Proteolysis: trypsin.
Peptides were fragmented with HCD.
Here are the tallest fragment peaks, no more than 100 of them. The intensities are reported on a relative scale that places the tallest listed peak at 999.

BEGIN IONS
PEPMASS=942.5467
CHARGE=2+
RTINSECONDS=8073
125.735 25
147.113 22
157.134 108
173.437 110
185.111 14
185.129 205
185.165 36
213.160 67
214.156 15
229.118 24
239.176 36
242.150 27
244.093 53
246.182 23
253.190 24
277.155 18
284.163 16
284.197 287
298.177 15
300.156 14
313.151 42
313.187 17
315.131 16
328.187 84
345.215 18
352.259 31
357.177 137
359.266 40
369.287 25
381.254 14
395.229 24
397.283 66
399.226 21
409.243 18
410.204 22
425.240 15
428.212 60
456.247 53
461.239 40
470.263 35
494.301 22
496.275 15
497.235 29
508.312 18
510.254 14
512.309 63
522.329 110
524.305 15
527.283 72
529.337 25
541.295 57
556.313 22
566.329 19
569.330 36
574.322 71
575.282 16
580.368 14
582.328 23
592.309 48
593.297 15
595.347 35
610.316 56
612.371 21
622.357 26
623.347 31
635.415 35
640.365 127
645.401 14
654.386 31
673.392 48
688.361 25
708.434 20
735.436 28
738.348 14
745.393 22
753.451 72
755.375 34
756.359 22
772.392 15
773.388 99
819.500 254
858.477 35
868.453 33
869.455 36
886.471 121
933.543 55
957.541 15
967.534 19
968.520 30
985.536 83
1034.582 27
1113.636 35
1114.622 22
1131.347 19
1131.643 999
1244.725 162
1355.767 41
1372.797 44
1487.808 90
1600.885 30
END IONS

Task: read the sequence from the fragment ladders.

The precursor ion at m/z 942.5467 carries charge 2+, so its neutral mass is 1883.079 Da.

In the y series, reading runs from the C-terminus and begins at water plus a proton (19.018):
y1 147.113: +128.095 = K
y2 246.182: +99.069 = V
y3 359.266: +113.084 = L/I
y4 522.329: +163.063 = Y
y5 635.415: +113.086 = L/I
y7 819.500: +184.085 = a gap (could be P + S, in either order)
y8 933.543: +114.043 = N
y9 1034.582: +101.039 = T
y10 1131.643: +97.061 = P
y11 1244.725: +113.082 = L/I
y12 1372.797: +128.072 = Q
y13 1487.808: +115.011 = D
y14 1600.885: +113.077 = L/I
Between the last y ion and the whole peptide (MH+): 283.20 = a gap, not read here

In the b series, reading runs from the N-terminus and begins at a proton (1.007):
b2 185.129: +184.122 = a gap (could be A + L/I, in either order)
b3 284.197: +99.068 = V
b4 397.283: +113.086 = L/I
b5 512.309: +115.026 = D
b6 640.365: +128.056 = Q
b7 753.451: +113.086 = L/I

What the steps support is [184.122]VLDQLPTN[184.085]LYLVK; they leave the rest open. Each L may be isoleucine.

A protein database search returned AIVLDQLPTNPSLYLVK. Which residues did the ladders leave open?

Gap 184.122 -> AI (184.121)
Gap 184.085 -> PS (184.085)
Calculated mass 1883.077 Da; observed 1883.079 Da.

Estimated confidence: 0.99
Marked peaks: y1 147.113 | a2 157.134 | b2 185.129 | IV-CO internal 185.165 | IV internal 213.160 | QL-CO internal 214.156 | LD internal 229.118 | QL internal 242.150 | DQ internal 244.093 | y2 246.182 | LY internal 277.155 | b3 284.197 | PSL internal 298.177 | PTN internal 313.151 | VLD internal 328.187 | LDQ internal 357.177 | y3 359.266 | a4 369.287 | b4 397.283 | PTNP internal 410.204 | VLDQ internal 456.247 | PSLY internal 461.239 | LDQL internal 470.263 | b5-H2O 494.301 | PTNPS internal 497.235 | b5 512.309 | y4 522.329 | y10++ 566.329 | PSLYL internal 574.322 | PTNPSL internal 610.316 | a6 612.371 | b6-H2O 622.357 | b6-NH3 623.347 | y5 635.415 | b6 640.365 | PSLYLV internal 673.392 | b7-H2O 735.436 | b7 753.451 | y7 819.500 | y8 933.543 | y9 1034.582 | y10-H2O 1113.636 | y10-NH3 1114.622 | y10 1131.643 | y11 1244.725 | y12-NH3 1355.767 | y12 1372.797 | y13 1487.808 | y14 1600.885